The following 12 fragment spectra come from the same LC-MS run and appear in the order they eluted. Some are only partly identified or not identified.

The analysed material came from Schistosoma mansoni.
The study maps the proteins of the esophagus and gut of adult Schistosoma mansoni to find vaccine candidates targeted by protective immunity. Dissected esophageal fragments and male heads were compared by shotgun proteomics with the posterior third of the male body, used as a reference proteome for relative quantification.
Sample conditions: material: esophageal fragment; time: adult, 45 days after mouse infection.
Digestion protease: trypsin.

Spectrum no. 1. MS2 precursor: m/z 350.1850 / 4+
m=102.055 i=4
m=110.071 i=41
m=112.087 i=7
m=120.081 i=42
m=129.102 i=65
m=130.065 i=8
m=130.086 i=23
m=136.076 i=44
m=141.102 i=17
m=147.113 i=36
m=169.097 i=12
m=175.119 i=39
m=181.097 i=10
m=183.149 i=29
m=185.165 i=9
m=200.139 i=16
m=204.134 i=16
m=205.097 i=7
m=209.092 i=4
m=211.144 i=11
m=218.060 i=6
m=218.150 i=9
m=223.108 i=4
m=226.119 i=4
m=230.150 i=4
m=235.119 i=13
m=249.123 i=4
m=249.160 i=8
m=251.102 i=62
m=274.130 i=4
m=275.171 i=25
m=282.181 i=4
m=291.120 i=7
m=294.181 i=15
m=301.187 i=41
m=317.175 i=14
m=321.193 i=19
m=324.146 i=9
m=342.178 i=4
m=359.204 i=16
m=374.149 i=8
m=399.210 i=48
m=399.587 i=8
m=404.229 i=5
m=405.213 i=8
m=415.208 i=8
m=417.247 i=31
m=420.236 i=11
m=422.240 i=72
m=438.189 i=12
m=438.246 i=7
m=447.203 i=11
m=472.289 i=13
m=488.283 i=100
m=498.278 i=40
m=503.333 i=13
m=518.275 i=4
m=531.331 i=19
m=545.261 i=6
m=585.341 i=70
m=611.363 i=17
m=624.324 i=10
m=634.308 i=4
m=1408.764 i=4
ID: TKGC(cam)VINWHPGK at M+1 (prob. 99%)
Explained peaks:
imm. H	110.071
y(1)-H2O	129.102
y(1)-NH3	130.086
y(1)	147.113
y(2)	204.134
b(2)	230.150
y(3)	301.187
y(4)-H2O	420.236
y(4)	438.246
b(4)	447.203
y(5)	624.324

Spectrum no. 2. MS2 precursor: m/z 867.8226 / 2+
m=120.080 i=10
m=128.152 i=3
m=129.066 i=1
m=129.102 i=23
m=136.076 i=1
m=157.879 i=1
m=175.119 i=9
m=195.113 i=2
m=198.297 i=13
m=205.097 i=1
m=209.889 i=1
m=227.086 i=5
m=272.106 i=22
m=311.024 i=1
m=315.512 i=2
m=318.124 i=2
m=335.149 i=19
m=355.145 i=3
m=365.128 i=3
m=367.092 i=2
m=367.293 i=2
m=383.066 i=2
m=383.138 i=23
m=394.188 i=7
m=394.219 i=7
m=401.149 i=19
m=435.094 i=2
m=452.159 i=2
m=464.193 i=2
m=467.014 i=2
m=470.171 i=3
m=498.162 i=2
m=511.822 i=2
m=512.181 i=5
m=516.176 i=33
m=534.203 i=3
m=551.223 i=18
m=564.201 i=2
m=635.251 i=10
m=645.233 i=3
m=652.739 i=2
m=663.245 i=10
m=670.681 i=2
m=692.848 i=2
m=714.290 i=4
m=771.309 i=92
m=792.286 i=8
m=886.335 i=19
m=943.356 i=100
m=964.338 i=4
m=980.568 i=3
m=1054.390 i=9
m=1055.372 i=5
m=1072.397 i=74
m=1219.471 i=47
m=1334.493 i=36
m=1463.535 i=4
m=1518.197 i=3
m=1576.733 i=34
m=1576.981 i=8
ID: C(pyrocam)KEDFEGDGYSEC(cam)R (prob. 75%) or anything else (prob. 25%)
Explained peaks:
imm. F	120.080
imm. Y	136.076
y(1)	175.119
b(2)	272.106
y(2)-NH3	318.124
y(2)	335.149
b(3)-H2O	383.138
b(3)	401.149
y(3)	464.193
b(4)-H2O	498.162
b(4)	516.176
y(4)-NH3	534.203
y(4)	551.223
a(5)	635.251
b(5)-H2O	645.233
b(5)	663.245
y(5)	714.290
y(6)	771.309
b(6)	792.286
y(7)	886.335
y(8)	943.356
b(8)	964.338
y(9)-H2O	1054.390
y(9)-NH3	1055.372
y(9)	1072.397
y(10)	1219.471
y(11)	1334.493
y(12)	1463.535

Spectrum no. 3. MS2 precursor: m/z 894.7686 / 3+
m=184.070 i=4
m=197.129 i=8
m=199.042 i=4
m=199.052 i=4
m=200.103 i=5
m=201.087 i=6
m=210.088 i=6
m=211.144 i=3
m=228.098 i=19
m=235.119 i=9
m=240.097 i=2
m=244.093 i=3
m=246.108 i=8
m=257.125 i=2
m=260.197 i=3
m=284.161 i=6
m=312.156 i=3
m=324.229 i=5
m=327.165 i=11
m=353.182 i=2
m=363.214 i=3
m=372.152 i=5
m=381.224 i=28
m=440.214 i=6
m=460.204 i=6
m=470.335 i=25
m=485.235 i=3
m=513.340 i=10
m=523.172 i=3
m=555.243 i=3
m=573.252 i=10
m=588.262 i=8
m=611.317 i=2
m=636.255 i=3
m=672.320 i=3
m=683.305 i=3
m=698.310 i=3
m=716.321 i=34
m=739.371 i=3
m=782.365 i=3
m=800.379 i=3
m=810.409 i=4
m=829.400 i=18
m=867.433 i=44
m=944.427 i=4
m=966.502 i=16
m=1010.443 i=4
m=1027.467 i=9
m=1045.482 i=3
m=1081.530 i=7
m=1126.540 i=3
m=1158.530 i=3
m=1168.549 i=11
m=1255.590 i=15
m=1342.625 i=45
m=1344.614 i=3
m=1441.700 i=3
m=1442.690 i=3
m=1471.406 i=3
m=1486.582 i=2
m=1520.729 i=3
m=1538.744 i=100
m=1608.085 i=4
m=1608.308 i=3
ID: (cam)-STVDQQIDTVPVSSSDVGAQTEPHK (prob. 75%) or anything else (prob. 25%)
Explained peaks:
internal-VP	197.129
internal-AQ	200.103
b(2)-H2O	228.098
internal-PH	235.119
internal-DQ	244.093
b(2)	246.108
internal-QQ	257.125
internal-PVS	284.161
b(3)-H2O	327.165
y(3)-H2O	363.214
internal-DQQ	372.152
y(3)	381.224
b(4)	460.204
internal-DQQI	485.235
internal-PVSSSD	573.252
b(5)	588.262
y(5)	611.317
b(6)-H2O	698.310
b(6)	716.321
y(6)	739.371
y(7)	810.409
b(7)	829.400
y(8)	867.433
b(8)	944.427
y(9)	966.502
b(9)-H2O	1027.467
b(9)	1045.482
y(10)	1081.530
b(10)-H2O	1126.540
y(11)	1168.549
y(12)	1255.590
y(13)	1342.625
y(14)	1441.700
y(14)+i	1442.690
y(15)-H2O	1520.729
y(15)	1538.744

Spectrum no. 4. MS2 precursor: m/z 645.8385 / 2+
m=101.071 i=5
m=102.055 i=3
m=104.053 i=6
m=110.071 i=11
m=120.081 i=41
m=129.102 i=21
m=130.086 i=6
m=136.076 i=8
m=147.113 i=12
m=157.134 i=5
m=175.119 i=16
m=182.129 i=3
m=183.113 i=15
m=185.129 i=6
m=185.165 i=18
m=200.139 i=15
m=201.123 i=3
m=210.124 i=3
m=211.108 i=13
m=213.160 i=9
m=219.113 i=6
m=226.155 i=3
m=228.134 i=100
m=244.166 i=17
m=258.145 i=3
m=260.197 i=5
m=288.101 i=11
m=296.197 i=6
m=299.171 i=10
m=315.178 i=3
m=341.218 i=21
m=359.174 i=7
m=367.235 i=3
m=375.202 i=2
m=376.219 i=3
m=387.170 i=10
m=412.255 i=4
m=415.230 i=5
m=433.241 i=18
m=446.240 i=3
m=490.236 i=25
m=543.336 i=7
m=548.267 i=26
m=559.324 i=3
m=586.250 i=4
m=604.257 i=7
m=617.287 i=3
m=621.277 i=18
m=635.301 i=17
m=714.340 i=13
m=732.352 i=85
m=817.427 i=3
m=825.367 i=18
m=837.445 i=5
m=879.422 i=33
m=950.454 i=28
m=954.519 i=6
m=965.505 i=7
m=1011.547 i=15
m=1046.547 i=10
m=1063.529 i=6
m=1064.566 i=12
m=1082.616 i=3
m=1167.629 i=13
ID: LNIAFPSN(deam)GTQK (prob. 99%)
Explained peaks:
imm. Q	101.071
imm. F	120.081
y(1)-H2O	129.102
y(1)-NH3	130.086
y(1)	147.113
internal-IA-CO	157.134
internal-IA	185.129
a(2)	200.139
b(2)-H2O	210.124
b(2)-NH3	211.108
internal-AF	219.113
b(2)	228.134
y(2)-NH3	258.145
internal-NIA	299.171
b(3)	341.218
y(3)	376.219
b(4)	412.255
y(4)-H2O	415.230
y(4)	433.241
internal-NIAF	446.240
y(5)	548.267
b(5)	559.324
internal-PSN(deam)GTQ	586.250
y(6)-H2O	617.287
y(6)	635.301
y(7)-H2O	714.340
y(7)	732.352
y(8)	879.422
y(9)	950.454

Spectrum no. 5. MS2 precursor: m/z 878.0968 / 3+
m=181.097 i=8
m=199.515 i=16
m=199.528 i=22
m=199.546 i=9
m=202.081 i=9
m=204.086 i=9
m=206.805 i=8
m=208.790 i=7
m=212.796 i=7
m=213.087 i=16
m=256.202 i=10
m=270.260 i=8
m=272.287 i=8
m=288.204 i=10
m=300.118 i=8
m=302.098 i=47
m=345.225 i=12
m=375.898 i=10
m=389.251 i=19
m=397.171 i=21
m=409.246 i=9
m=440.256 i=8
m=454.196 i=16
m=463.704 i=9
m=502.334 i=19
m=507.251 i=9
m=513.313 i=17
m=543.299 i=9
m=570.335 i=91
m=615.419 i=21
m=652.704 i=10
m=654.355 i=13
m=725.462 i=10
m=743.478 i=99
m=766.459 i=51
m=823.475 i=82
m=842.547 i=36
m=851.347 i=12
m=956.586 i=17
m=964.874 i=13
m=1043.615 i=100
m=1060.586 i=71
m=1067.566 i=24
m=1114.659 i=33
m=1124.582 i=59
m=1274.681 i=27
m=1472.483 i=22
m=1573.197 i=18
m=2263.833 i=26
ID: DGEVGPP(ox)GEP(ox)GSVGLQGPM(ox)GPVGPAGLR (prob. 25%) or DGEVGPP(ox)GEP(ox)GSVGLQGP(ox)MGPVGPAGLR (prob. 10%) or anything else (prob. 65%)
Same sequence; the site is what is uncertain.
Explained peaks (first sequence):
y(2)	288.204
internal-P(ox)GE	300.118
b(3)	302.098
y(3)	345.225
internal-PP(ox)GE	397.171
y(5)	513.313
y(6)	570.335
y(8)	766.459
y(9)	823.475
y(12)-CH4SO	1060.586
y(11)	1067.566
y(12)	1124.582

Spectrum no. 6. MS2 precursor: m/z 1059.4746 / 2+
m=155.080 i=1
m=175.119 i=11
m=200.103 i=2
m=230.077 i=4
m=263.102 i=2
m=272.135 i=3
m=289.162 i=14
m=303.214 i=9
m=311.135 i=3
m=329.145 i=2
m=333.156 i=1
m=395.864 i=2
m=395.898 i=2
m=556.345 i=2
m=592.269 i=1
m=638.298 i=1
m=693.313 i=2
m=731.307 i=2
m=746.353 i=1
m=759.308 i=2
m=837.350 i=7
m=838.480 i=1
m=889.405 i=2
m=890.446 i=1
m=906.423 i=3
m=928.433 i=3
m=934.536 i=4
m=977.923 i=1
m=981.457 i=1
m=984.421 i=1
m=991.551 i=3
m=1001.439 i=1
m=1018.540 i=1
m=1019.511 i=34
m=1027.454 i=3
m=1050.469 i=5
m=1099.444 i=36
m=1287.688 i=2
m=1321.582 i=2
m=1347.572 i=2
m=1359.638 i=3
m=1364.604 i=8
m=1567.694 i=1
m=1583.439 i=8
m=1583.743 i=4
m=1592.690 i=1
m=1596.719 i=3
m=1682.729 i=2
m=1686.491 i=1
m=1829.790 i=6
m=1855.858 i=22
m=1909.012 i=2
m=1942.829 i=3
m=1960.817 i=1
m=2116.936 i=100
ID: unidentified

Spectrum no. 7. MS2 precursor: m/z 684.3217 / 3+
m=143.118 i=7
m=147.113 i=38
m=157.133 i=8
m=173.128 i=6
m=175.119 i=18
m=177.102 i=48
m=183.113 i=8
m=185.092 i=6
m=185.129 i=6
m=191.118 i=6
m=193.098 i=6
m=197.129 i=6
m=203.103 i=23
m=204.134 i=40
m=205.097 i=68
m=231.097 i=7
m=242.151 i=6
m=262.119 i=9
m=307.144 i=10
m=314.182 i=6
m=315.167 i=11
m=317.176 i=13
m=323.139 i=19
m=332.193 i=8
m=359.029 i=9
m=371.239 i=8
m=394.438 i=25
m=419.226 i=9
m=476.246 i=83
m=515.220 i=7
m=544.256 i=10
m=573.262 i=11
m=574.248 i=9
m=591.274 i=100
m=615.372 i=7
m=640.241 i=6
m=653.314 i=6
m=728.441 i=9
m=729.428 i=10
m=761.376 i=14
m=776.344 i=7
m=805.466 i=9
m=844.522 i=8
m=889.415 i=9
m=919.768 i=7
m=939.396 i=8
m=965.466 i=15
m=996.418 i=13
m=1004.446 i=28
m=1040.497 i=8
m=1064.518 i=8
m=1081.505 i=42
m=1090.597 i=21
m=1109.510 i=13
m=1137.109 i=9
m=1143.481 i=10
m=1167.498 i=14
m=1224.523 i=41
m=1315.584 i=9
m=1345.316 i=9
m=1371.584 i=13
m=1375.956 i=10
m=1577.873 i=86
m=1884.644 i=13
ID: FGFGYGADRDGFGIN(deam)GSQGK (prob. 90%)
Explained peaks:
y(1)	147.113
a(2)	177.102
y(2)	204.134
b(2)	205.097
internal-GFG	262.119
y(3)-H2O	314.182
y(3)-NH3	315.167
y(3)	332.193
y(4)	419.226
y(5)	476.246
y(6)-H2O	573.262
y(6)-NH3	574.248
y(6)	591.274
y(8)	761.376
y(10)	965.466
b(11)	1143.481

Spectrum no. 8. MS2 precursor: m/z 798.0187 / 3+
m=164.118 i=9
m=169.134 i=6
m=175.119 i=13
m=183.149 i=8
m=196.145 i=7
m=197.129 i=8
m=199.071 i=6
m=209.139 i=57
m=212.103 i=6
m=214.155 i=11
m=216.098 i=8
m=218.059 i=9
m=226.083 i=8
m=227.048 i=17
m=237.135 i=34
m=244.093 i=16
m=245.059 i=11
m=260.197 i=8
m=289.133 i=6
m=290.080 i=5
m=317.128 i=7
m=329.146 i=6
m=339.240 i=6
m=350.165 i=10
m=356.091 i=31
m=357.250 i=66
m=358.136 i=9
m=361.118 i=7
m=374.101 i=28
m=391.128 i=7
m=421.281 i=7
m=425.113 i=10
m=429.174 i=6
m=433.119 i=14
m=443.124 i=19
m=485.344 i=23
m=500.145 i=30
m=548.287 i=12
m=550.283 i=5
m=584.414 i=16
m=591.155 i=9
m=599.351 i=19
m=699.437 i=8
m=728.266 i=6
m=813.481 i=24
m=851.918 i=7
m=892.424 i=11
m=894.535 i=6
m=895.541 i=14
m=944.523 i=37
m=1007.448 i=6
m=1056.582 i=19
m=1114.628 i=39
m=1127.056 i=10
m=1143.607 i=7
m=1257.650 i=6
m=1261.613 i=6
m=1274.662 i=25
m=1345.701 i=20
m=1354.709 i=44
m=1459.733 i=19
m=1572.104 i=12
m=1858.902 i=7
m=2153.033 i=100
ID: C(pyrocam)TEC(cam)GVNENAC(cam)GLMNDVKPLK (prob. 75%) or anything else (prob. 25%)
Explained peaks:
b(2)-H2O	227.048
b(2)	245.059
y(2)	260.197
internal-C(cam)GV	317.128
internal-NDV	329.146
y(3)-H2O	339.240
b(3)-H2O	356.091
y(3)	357.250
internal-NEN	358.136
internal-MND	361.118
b(3)	374.101
internal-TEC(cam)	391.128
internal-NENA	429.174
y(4)	485.344
y(5)	584.414
b(5)	591.155
y(6)	699.437
y(7)	813.481
y(15)^2	851.918
y(8)	944.523
y(10)	1114.628
y(11)	1274.662
y(12)	1345.701
y(13)	1459.733
y(17)	1858.902

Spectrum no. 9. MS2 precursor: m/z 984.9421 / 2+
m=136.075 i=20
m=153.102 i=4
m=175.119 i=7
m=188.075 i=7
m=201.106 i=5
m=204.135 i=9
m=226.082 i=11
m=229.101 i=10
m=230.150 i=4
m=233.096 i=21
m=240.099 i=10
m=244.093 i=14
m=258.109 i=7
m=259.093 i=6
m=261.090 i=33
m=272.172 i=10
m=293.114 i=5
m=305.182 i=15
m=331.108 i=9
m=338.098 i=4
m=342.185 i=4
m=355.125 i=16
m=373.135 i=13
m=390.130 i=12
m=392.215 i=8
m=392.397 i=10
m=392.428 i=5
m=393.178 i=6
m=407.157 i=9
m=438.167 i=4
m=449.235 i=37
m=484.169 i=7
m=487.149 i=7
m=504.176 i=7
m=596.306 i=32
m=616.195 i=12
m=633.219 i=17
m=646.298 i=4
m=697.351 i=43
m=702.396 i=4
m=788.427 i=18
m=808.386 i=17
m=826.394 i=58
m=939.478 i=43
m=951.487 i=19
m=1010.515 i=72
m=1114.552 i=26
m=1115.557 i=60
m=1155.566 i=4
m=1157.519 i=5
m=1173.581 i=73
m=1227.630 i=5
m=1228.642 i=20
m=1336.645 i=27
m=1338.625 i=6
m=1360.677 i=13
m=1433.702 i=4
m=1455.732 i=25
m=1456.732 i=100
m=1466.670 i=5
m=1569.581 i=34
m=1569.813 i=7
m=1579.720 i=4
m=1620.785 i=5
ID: MEENEYYAIETFGSTGK (prob. 90%)
Explained peaks:
imm. Y	136.075
y(2)	204.135
internal-EN-H2O	226.082
a(2)	233.096
internal-EN	244.093
internal-EE	259.093
b(2)	261.090
internal-EY	293.114
y(3)	305.182
internal-EEN-H2O	355.125
internal-EEN	373.135
b(3)	390.130
y(4)	392.215
internal-TFGS	393.178
internal-NEY	407.157
y(5)	449.235
b(4)-NH3	487.149
b(4)	504.176
y(6)	596.306
b(5)-NH3	616.195
b(5)	633.219
y(7)	697.351
y(8)-H2O	808.386
y(8)	826.394
y(9)	939.478
y(10)	1010.515
y(11)-H2O	1155.566
y(11)	1173.581
y(12)	1336.645
y(14)	1579.720

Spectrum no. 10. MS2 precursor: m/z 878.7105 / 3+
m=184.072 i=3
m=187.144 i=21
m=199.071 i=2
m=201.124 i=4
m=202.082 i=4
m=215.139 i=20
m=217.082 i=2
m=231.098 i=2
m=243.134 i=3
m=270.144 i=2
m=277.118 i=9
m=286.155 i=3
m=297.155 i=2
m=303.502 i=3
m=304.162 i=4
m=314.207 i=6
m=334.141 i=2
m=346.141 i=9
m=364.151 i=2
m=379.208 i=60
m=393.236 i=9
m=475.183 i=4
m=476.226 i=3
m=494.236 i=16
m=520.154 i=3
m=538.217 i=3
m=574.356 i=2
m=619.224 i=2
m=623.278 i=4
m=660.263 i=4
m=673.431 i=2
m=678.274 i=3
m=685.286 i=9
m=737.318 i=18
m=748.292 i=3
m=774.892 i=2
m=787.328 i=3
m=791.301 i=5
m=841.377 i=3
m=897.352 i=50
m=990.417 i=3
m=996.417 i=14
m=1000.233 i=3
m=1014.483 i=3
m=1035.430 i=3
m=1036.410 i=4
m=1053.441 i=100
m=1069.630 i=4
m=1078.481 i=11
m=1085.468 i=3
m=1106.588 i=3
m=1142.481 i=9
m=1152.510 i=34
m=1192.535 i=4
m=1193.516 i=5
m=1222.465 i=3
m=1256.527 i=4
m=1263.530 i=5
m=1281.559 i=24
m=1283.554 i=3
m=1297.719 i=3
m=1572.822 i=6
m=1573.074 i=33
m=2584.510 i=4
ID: ESFEGQMTESNIEVGVC(cam)NEN(deam)GFR (prob. 99%)
Explained peaks:
internal-SN-H2O	184.072
b(2)-H2O	199.071
internal-SN	202.082
internal-IE-CO	215.139
b(2)	217.082
internal-TE	231.098
internal-IE	243.134
internal-FE	277.118
internal-FEG	334.141
b(3)-H2O	346.141
b(3)	364.151
y(3)	379.208
b(4)-H2O	475.183
y(4)-H2O	476.226
y(4)	494.236
y(5)	623.278
b(6)-H2O	660.263
b(6)	678.274
y(6)	737.318
b(7)-H2O	791.301
y(7)	897.352
y(8)	996.417
y(9)-H2O	1035.430
y(9)-NH3	1036.410
y(9)	1053.441
y(10)	1152.510
b(11)-H2O	1222.465
y(11)	1281.559

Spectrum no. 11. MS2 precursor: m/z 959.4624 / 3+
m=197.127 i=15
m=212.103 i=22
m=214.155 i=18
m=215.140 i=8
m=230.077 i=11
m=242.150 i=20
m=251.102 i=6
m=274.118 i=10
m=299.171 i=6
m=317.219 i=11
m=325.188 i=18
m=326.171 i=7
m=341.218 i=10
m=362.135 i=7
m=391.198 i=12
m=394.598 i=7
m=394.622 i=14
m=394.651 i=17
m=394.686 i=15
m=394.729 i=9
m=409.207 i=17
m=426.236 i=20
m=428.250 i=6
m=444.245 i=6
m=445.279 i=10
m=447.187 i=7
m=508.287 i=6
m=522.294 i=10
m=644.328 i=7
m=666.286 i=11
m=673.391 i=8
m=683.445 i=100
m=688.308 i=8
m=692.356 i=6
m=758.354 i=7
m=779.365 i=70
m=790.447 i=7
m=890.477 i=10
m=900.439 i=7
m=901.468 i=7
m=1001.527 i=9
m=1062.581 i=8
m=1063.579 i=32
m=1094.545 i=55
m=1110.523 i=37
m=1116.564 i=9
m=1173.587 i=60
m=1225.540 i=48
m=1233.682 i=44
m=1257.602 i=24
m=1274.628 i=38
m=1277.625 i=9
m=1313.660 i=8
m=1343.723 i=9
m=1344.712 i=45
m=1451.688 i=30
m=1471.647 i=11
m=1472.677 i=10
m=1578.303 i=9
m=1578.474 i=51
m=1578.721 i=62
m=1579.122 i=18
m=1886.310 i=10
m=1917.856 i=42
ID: NN(deam)LADHLPYADYTLTGTNNNDIQGIK (prob. 65%) or N(deam)NLADHLPYADYTLTGTNNNDIQGIK (prob. 25%)
Same sequence; the site is what is uncertain.
Explained peaks (first sequence):
b(2)	230.077
internal-IQG	299.171
y(3)	317.219
y(4)-NH3	428.250
y(4)	445.279
internal-PYAD	447.187
b(6)	666.286
y(6)	673.391
b(7)	779.365
y(8)	901.468
b(10)	1110.523
y(10)	1116.564
y(11)	1173.587
b(11)	1225.540
y(12)-NH3	1257.602
y(12)	1274.628
b(13)-H2O	1471.647

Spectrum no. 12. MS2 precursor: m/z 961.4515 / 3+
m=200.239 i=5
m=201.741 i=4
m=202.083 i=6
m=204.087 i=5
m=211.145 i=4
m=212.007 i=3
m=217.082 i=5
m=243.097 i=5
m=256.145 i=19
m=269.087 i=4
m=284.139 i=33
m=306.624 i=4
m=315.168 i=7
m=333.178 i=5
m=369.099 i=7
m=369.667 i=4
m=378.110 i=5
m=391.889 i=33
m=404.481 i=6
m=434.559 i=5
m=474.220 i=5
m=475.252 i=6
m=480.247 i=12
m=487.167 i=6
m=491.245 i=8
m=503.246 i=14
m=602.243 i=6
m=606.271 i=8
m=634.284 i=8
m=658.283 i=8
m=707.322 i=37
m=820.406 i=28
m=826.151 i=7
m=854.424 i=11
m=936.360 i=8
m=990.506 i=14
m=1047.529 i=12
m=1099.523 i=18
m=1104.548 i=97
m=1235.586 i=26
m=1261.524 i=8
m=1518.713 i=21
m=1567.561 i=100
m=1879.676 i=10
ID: TSSNIIFSN(deam)GNLDPWMGGGILTDQSEK (prob. 75%) or TSSNIIFSNGN(deam)LDPWMGGGILTDQSEK (prob. 15%)
Explained peaks (first sequence):
internal-SN	202.083
internal-TD	217.082
internal-PW-CO	256.145
internal-PW	284.139
internal-SNI	315.168
y(4)-NH3	474.220
a(5)	475.252
y(4)	491.245
b(5)	503.246
y(5)	606.271
y(6)	707.322
y(7)	820.406
y(9)	990.506
y(10)	1047.529
y(11)	1104.548
y(12)	1235.586
y(14)	1518.713